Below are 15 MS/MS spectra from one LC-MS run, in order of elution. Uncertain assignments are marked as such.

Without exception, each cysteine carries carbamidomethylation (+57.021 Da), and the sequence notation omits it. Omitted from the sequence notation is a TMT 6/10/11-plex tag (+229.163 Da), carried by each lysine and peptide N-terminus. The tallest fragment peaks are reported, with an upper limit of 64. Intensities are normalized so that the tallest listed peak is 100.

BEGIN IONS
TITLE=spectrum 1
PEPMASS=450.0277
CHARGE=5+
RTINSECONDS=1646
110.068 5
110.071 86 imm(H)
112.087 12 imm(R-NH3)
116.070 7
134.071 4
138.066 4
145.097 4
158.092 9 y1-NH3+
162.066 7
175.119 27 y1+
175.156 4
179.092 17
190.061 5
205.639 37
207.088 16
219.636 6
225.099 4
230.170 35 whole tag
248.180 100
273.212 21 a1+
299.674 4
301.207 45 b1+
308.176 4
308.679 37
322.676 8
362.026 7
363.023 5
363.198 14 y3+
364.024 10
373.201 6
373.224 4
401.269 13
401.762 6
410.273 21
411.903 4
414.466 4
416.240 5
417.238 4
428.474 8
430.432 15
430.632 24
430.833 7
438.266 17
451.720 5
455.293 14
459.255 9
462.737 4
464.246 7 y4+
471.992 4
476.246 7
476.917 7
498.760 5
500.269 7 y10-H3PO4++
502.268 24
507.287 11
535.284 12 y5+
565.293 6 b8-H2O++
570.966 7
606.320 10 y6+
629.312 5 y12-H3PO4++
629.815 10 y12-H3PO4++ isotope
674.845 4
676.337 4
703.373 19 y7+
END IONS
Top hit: ARAHSHEEAS[Phospho]RPAATSTR picked at isotope +2 - 60%; alternatively ARAHS[Phospho]HEEASRPAATSTR picked at isotope +2 - 30%
From protein: Signal-induced proliferation-associated protein 1 (SIPA1, Q96FS4)

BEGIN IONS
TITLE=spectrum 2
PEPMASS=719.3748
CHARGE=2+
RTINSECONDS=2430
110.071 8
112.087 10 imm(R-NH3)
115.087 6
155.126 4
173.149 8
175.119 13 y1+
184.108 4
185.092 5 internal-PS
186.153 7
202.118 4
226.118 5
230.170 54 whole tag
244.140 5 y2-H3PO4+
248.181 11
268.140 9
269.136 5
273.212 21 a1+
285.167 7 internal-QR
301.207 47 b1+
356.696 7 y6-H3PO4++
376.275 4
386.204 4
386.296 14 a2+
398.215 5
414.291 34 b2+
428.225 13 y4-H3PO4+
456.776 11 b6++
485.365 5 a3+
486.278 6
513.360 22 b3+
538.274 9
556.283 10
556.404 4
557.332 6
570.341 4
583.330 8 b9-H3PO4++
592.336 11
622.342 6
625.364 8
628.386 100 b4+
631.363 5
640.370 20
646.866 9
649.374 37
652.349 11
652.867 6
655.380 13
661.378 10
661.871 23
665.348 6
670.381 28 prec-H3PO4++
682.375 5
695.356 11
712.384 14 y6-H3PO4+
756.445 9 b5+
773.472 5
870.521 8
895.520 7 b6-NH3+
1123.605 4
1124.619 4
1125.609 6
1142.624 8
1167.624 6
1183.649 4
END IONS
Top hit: AIVDQRPSS[Phospho]R - 90%; alternatively AIVDQRPS[Phospho]SR - 5%
Modifications: phosphorylation on S9; Formula: C54[13C]4H102N18[15N]O21P; Error: +0.7 ppm; Explained intensity: 55%; From protein: Gap junction alpha-1 protein (GJA1, P17302); Order not shown by the fragments: P7-S9

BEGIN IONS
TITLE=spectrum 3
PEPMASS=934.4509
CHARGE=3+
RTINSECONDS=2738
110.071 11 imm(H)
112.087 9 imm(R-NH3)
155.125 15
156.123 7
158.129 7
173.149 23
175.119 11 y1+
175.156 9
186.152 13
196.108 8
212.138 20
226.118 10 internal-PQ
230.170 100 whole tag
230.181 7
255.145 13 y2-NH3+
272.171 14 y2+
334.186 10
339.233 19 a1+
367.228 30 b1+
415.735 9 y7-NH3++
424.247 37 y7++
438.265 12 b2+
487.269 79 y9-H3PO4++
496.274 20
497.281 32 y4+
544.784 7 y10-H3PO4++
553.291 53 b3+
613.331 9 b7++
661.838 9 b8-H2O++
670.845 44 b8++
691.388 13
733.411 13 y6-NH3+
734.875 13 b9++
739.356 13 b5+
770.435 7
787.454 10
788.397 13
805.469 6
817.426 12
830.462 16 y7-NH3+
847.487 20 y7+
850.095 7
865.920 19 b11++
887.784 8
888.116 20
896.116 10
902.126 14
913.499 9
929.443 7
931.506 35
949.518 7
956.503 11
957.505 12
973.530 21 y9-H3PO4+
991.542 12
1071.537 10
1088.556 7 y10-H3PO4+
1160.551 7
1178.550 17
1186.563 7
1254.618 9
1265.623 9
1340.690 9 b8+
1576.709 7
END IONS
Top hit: HADGEKEDQFN[Deamidated]GS[Phospho]PPRPQPR - 90%
Modifications: deamidation on N11 and phosphorylation on S13; Formula: C111[13C]8H184N33[15N]2O41P; Error: -1.0 ppm; Explained intensity: 60%; From protein: Protein virilizer homolog (VIRMA, Q69YN4); Order not shown by the fragments: G4-E5, K6-E7, F10-N11, G12-S13, P14-R16, P17-Q18

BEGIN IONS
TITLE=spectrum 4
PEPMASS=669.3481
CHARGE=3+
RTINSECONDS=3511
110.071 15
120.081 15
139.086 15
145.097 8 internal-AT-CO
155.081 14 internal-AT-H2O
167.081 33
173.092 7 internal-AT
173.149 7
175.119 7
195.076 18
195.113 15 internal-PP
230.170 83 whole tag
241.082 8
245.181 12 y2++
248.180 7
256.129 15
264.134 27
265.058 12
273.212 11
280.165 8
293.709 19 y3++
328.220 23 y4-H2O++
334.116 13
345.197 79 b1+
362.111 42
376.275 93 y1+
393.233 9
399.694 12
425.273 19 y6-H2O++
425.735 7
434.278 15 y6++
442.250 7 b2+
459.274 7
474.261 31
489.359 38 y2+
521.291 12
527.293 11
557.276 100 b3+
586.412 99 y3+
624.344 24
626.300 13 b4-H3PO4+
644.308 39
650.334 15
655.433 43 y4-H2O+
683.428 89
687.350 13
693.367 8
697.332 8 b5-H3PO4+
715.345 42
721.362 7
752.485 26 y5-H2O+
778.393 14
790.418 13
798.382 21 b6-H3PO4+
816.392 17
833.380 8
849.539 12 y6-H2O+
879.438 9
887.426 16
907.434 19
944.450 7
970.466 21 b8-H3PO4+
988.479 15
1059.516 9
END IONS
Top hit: DPN[Deamidated]S[Phospho]ATATAPPSPLK - 45%

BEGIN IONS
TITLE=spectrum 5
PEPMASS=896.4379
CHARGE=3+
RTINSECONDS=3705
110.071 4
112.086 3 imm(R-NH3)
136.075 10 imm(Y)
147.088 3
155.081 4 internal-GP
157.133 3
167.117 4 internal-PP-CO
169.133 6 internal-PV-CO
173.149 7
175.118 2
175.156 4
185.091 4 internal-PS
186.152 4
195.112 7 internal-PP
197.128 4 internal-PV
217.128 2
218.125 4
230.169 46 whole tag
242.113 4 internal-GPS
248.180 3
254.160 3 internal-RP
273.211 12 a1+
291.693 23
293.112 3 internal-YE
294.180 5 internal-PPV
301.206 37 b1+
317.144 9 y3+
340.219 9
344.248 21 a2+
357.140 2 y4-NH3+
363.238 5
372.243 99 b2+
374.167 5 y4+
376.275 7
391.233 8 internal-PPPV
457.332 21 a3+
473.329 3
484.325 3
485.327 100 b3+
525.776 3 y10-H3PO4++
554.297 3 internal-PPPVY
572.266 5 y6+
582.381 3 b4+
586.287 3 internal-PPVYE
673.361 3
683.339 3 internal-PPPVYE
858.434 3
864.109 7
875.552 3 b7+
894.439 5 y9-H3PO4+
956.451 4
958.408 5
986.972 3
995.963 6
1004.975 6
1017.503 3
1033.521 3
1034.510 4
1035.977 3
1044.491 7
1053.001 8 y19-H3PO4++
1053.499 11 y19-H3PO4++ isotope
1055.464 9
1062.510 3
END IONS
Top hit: AAIPPPVYEEQDRPRS[Phospho]PTGPSN - 85%
Modifications: phosphorylation on S16; Formula: C111[13C]4H181N31[15N]O40P; Error: -1.3 ppm; Explained intensity: 75%; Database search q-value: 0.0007; From protein: Splicing factor 45 (RBM17, Q96I25); Order not shown by the fragments: P5-V7, Y8-S16, P17-T18, P20-N22

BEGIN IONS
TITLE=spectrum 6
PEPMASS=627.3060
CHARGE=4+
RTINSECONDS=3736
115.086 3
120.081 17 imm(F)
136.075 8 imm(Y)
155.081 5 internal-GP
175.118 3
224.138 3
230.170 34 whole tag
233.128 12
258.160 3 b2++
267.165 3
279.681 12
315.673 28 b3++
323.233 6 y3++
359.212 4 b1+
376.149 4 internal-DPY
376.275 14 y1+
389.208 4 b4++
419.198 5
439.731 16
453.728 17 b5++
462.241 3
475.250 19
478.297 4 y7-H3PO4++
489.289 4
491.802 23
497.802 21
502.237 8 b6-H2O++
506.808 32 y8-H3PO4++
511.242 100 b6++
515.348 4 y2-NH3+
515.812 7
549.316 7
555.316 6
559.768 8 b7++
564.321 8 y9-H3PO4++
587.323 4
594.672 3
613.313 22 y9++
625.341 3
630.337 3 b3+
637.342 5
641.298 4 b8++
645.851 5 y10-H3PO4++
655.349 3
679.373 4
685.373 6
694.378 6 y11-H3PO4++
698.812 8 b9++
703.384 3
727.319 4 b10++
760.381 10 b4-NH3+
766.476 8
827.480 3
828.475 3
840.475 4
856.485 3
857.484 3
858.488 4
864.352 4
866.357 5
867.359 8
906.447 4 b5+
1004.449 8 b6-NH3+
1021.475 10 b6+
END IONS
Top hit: ERDFEDPYN[Deamidated]GPGS[Phospho]SLRK - 90%
Modifications: deamidation on N9 and phosphorylation on S13; Formula: C100[13C]8H167N26[15N]2O38P; Error: +0.2 ppm; Explained intensity: 64%; From protein: SH2 domain-containing adapter protein B (SHB, Q15464); Order not shown by the fragments: P11-S14, L15-R16

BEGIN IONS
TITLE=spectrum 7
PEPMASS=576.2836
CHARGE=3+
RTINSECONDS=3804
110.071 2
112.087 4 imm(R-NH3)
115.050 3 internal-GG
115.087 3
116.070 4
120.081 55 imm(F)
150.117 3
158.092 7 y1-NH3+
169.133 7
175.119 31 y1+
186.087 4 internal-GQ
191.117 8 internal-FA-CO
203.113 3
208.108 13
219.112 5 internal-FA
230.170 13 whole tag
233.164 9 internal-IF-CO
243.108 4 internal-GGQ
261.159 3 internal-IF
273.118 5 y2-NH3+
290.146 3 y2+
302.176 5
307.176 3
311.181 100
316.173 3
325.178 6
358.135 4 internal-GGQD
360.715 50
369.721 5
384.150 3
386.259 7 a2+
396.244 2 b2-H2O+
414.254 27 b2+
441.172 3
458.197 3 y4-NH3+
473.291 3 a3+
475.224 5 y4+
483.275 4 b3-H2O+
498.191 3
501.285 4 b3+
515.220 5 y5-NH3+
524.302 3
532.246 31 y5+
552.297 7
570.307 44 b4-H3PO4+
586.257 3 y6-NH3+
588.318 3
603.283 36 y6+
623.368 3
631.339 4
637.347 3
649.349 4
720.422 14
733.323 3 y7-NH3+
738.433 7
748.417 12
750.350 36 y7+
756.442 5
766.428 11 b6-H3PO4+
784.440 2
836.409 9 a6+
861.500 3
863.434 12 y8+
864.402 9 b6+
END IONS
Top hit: PSSS[Phospho]PVIFAGGQDR - 98%
Modifications: phosphorylation on S4; Formula: C69[13C]4H117N19[15N]O26P; Error: -0.0 ppm; Explained intensity: 59%; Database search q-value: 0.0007; From protein: Poly(rC)-binding protein 2 (PCBP2, Q15366); Order not shown by the fragments: P1-S2, S4-V6, G11-Q12

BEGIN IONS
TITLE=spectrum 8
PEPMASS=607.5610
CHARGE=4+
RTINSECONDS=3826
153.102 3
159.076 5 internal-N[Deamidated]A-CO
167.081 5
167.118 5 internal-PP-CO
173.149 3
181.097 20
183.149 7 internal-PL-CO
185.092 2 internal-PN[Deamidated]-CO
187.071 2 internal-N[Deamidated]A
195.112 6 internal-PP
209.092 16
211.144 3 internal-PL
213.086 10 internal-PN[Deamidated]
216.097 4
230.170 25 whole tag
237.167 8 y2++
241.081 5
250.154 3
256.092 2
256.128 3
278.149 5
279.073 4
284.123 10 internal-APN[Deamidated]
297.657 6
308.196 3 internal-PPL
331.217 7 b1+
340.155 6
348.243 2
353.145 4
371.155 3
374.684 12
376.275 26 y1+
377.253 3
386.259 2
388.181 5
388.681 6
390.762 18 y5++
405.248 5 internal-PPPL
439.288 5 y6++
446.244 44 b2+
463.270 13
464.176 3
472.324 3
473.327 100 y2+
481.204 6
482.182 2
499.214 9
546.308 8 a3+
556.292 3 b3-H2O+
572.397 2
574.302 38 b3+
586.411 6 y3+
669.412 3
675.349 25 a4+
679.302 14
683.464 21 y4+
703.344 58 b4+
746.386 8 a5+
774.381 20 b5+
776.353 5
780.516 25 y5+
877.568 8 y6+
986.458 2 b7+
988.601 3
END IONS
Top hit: TDQEAPN[Deamidated]AS[Phospho]QPTPPPLPK - 70%; alternatively TDQEAPNASQPT[Phospho]PPPLPK picked at isotope +1 - 5%; alternatively TDQEAPNAS[Phospho]QPTPPPLPK picked at isotope +1 - 5%
From protein: Inactive tyrosine-protein kinase PEAK1 (PEAK1, Q9H792)

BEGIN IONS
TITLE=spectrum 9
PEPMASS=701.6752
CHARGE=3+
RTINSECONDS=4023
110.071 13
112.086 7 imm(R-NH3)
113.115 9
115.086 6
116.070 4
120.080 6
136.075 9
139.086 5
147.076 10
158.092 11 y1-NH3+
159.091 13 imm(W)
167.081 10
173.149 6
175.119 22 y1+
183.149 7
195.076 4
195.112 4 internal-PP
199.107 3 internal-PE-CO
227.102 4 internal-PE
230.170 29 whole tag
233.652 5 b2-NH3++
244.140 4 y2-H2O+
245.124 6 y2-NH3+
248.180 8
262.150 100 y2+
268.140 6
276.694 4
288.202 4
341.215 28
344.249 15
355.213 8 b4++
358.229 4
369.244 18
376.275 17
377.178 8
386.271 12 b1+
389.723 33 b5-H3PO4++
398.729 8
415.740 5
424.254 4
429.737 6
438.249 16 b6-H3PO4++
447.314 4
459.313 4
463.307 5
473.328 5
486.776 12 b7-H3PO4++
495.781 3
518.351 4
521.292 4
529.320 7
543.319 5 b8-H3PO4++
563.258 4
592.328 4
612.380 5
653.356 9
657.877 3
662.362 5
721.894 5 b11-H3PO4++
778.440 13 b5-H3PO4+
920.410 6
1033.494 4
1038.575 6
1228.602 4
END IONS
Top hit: RPPES[Phospho]PPIVEEWNSR picked at isotope +1 - 75%

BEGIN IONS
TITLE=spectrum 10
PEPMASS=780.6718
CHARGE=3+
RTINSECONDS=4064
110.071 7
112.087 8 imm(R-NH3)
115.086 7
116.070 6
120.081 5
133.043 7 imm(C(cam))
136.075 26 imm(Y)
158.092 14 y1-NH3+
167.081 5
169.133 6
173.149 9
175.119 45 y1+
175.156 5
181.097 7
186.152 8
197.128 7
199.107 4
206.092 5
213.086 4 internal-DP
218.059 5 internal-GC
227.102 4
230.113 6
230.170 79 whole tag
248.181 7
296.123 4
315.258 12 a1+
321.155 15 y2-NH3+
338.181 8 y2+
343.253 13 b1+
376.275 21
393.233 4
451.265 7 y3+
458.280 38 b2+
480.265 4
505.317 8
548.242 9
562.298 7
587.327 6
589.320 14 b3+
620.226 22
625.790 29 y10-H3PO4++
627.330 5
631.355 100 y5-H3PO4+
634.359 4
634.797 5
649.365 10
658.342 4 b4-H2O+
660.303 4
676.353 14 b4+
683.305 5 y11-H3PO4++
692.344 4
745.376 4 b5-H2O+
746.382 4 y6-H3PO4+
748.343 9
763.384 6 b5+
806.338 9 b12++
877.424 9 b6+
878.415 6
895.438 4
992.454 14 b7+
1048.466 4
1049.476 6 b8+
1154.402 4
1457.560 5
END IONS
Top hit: IDMSSNN[Deamidated]GCMRDPT[Phospho]LYR - 90%
Modifications: deamidation on N7 and phosphorylation on T14; Formula: C89[13C]4H152N26[15N]O35PS3; Error: -0.5 ppm; Explained intensity: 67%; From protein: Bifunctional glutamate/proline--tRNA ligase (EPRS1, P07814); Order not shown by the fragments: C9-D12, P13-T14

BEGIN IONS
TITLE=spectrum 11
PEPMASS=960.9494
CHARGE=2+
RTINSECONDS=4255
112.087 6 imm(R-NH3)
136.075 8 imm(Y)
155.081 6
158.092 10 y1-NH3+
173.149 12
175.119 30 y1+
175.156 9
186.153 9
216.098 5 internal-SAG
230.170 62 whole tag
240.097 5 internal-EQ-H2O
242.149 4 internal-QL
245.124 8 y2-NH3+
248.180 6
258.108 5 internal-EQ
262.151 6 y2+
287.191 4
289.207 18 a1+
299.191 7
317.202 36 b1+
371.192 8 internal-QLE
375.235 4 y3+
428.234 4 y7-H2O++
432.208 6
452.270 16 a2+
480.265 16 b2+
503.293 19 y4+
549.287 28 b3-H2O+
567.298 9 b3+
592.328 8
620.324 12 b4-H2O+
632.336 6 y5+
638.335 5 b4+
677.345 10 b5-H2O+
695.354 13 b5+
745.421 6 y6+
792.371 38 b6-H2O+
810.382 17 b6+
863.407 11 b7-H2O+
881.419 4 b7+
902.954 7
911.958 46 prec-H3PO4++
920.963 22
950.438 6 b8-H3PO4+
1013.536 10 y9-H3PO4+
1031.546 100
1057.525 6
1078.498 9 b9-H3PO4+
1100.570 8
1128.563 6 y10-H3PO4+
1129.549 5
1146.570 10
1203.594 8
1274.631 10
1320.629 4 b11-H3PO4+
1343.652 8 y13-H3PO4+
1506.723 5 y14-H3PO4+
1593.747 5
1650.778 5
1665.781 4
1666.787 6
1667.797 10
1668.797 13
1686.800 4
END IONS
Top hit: SYSAGN[Deamidated]AS[Phospho]QLEQLSR - 90%
Modifications: deamidation on N6 and phosphorylation on S8; Formula: C74[13C]4H127N21[15N]O32P; Error: +0.7 ppm; Explained intensity: 64%; From protein: KN motif and ankyrin repeat domain-containing protein 1 (KANK1, Q14678); Order not shown by the fragments: S8-Q9

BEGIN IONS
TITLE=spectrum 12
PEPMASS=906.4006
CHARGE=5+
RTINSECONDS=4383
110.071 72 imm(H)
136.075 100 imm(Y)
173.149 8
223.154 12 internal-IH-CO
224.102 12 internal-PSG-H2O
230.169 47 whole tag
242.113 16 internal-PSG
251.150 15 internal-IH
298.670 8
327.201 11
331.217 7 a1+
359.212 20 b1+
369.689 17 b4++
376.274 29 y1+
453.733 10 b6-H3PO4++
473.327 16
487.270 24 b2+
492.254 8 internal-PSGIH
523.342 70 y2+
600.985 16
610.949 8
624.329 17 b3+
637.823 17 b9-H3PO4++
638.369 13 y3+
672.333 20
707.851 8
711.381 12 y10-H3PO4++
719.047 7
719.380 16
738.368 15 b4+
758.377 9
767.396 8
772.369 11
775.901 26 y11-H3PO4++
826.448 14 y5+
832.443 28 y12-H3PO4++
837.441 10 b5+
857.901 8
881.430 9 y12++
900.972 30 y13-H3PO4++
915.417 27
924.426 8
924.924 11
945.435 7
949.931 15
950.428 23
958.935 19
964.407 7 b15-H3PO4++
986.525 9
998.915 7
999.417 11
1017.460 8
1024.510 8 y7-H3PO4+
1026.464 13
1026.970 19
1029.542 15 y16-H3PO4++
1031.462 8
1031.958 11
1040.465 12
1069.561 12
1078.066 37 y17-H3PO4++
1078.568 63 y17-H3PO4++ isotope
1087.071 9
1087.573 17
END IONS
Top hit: EQHNVS[Phospho]PRDS[Phospho]AEGNDSYPSGIHLELQRES[Phospho]STDFK - 40%; alternatively EQHNVS[Phospho]PRDSAEGNDS[Phospho]YPSGIHLELQRES[Phospho]STDFK - 40%; alternatively EQHNVS[Phospho]PRDSAEGNDSY[Phospho]PSGIHLELQRES[Phospho]STDFK - 10%
From protein: Sulfate transporter (SLC26A2, P50443)

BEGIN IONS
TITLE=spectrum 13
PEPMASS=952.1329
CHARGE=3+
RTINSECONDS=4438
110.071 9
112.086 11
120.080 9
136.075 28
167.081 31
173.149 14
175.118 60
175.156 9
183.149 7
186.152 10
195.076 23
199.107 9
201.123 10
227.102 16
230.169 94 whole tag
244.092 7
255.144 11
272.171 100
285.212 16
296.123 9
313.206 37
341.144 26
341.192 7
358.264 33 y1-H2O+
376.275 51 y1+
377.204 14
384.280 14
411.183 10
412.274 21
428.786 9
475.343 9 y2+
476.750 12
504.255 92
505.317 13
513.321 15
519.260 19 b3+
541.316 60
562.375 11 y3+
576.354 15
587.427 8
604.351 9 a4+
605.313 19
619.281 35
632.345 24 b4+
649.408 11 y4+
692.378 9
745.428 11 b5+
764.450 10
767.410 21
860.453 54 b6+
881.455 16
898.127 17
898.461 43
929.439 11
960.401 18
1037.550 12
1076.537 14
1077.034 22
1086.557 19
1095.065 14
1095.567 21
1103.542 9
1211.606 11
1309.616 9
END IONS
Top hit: DSSIIDPGTEQDLPS[Phospho]PENSSVK picked at isotope +1 - 60%; alternatively DSSIIDPGT[Phospho]EQDLPSPENSSVK picked at isotope +1 - 20%; alternatively DSSIIDPGTEQDLPSPENS[Phospho]SVK picked at isotope +1 - 5%
From protein: Ubiquitin carboxyl-terminal hydrolase 34 (USP34, Q70CQ2)

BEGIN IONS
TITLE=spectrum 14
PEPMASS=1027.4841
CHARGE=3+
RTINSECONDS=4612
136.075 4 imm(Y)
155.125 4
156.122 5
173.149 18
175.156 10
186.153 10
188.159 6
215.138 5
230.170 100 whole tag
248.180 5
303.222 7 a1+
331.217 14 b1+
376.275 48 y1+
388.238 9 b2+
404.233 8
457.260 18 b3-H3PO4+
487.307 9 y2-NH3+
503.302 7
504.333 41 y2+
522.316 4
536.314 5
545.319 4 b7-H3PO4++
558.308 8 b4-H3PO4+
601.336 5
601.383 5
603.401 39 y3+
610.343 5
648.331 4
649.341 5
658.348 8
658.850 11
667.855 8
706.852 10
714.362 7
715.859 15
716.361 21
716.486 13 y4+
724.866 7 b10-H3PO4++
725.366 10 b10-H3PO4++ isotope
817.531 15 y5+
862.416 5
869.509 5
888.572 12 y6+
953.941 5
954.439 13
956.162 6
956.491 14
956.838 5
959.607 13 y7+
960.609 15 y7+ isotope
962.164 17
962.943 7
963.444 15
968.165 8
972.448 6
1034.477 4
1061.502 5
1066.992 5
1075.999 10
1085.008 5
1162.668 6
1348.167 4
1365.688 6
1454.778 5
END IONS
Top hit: TGS[Phospho]TSSKEDDY[Phospho]ESDAATIVQK picked at isotope +1 - 50%; alternatively TGS[Phospho]TSSKEDDYES[Phospho]DAATIVQK picked at isotope +1 - 25%; alternatively TGST[Phospho]SSKEDDY[Phospho]ESDAATIVQK picked at isotope +1 - 5%; alternatively TGSTS[Phospho]SKEDDY[Phospho]ESDAATIVQK picked at isotope +1 - 5%
From protein: E3 ubiquitin-protein ligase UBR4 (UBR4, Q5T4S7)

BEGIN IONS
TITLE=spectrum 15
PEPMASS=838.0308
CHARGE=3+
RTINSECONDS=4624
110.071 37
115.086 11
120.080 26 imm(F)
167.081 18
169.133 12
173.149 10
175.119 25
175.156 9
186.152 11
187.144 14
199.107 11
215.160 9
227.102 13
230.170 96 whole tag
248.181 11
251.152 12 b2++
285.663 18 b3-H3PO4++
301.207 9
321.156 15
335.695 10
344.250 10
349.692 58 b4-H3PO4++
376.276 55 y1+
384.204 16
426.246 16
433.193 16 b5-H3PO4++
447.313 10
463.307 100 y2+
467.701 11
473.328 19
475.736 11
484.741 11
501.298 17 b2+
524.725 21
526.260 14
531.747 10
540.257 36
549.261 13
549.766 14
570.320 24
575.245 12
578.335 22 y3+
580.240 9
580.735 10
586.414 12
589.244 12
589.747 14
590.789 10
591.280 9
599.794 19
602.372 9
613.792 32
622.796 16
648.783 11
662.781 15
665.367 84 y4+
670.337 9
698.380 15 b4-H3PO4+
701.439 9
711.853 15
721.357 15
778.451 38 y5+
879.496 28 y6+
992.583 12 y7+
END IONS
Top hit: RDS[Phospho]QS[Phospho]S[Phospho]NEFLTISDSK - 95%
Modifications: phosphorylation on S3, phosphorylation on S5 and phosphorylation on S6; Formula: C90[13C]8H163N24[15N]2O44P3; Error: -1.3 ppm; Explained intensity: 46%; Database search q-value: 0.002; From protein: BMP-2-inducible protein kinase (BMP2K, Q9NSY1); Order not shown by the fragments: R1-D2, S3-F9

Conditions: Species: Homo sapiens. Tryptic phosphopeptides enriched by Fe(III)-IMAC, TMT 10-plex labeled, mixed, high pH C18 fractionated; nano LC-MS/MS on Q Exactive, MS2-based TMT quantitation. Sample details: material: biliary tract cancer cells; strain: KKU-100; time: 15 min; extract: Fe(III)-IMAC phosphopeptide enrichment. The proteins were cleaved with trypsin. The peptides were measured on Q Exactive.